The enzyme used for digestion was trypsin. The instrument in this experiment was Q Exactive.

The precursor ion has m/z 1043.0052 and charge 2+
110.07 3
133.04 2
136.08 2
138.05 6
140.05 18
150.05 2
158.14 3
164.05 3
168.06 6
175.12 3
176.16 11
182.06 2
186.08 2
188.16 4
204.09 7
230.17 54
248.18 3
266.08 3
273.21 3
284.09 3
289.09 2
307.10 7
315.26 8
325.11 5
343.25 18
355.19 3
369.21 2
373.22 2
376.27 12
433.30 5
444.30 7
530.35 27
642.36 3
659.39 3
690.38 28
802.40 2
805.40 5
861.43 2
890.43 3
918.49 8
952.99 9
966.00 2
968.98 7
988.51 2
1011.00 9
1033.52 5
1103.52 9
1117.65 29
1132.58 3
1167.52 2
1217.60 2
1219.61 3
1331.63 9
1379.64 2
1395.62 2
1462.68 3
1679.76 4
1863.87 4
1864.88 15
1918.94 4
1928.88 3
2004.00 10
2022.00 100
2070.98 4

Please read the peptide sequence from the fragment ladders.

The uncharged mass of the precursor at m/z 1043.0052 (2+) is 2083.996 Da.

Start at 19.018 (water plus a proton) and follow the y series from the C-terminus:
y1 376.27: +357.25 = K(+229.16)
y2 433.30: +57.03 = G
y3 530.35: +97.05 = P
y4 690.38: +160.03 = C(+57.02)
y5 805.40: +115.02 = D
y6 918.49: +113.09 = L/I
y7 1033.52: +115.03 = D
y8 1132.58: +99.06 = V
y9 1219.61: +87.03 = S
y10 1379.64: +160.03 = C(+57.02)
Mass difference, last y ion to MH+: 705.36 = a stretch that the mass alone does not identify

b series, N-terminal residue first, counted from a proton (1.007):
b1 343.25: +342.24 = L/I with the terminal +229.16
b2 444.30: +101.05 = T
b ion 1167.52: +723.22 = a stretch that the mass alone does not identify
b ion 1395.62: +228.10 = a gap that could be D + L/I, or E + V, or M + P, or N + N

From b 444.30, y 1379.64 and the neutral mass: 262.07 = a gap that could be D + M(+15.99), or M + M

The steps fix (tmt)-LT[gap 262.07]C(cam)SVDLDC(cam)PGK(tmt), where a mass stands for residues that they leave open. Each L may be isoleucine.

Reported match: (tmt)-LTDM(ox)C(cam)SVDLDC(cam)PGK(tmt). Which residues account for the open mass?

262.07: DM(ox), 262.062 by calculation
The peptide's calculated mass is 2083.999 Da.

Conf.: 99%
Peaks accounted for: cleaved tag 230.17 | y(4) 690.38 | y(3) 530.35 | b(1) 343.25 | y(1) 376.27 | b(10)-CH4SO 1331.63 | b(8)-CH4SO 1103.52 | precursor-CH4SO^2 1011.00 | y(6) 918.49 | a(1) 315.26 | b(2) 444.30 | y(5) 805.40 | y(7) 1033.52 | y(2) 433.30 | y(11)-CH4SO 1462.68 | y(9) 1219.61 | y(8) 1132.58 | b(4)-CH4SO 642.36 | b(8) 1167.52 | b(5)-CH4SO 802.40 | b(10) 1395.62 | immonium C(cam) 133.04 | y(10) 1379.64